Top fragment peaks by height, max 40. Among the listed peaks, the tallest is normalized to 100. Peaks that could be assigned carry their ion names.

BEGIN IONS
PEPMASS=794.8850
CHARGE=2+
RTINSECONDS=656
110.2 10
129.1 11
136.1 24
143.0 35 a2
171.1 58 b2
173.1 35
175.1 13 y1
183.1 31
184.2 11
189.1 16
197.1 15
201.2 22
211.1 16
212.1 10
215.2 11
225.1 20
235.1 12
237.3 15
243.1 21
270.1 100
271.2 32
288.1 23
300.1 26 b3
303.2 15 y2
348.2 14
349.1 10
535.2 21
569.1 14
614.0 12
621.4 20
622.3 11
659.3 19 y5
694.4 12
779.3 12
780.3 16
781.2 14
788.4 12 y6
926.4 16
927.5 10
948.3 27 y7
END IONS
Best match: GLELEVC(cam)ENELQR (confident)
PTMs: carbamidomethylation on C7; Formula: C65H109N19O25S; Precursor mass error: -0.5 ppm; Explained intensity: 25%; Bond coverage: 7 of 12; Observed mass: 1587.755 Da; Residues the ladder does not order: G1-L2, L4-V6, N9-L11

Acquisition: Proteolysis was carried out with trypsin. Measured on Orbitrap Fusion Lumos. Expect fragment mass errors of up to 0.5 m/z.